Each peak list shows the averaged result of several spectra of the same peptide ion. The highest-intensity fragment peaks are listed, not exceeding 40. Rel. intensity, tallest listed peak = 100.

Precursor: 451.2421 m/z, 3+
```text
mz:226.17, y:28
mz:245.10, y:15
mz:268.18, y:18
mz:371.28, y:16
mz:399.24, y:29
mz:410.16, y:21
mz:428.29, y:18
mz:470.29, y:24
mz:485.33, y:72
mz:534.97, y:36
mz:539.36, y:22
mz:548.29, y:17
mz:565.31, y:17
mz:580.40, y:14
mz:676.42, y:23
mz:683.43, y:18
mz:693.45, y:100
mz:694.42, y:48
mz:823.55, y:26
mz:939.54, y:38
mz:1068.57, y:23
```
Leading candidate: LGLEVFHASHNK
Assignment confidence: fairly high
PTMs: none
Order not fixed by the main ion series: L1-L3, V5-F6, H7-A8, S9-K12
Matched peaks: {"y6": 693.45, "y4": 485.33, "y6+i": 694.42, "y8": 939.54, "y9(2+)": 534.97, "y6-H2O(3+) or y6-NH3(3+)": 226.17, "y8(2+)": 470.29, "y6-NH3": 676.42, "y9": 1068.57, "y5-NH3": 539.36}

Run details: Source species: Zea mays. Fragmentation technique: HCD. Expect fragment mass errors of up to 0.5 m/z.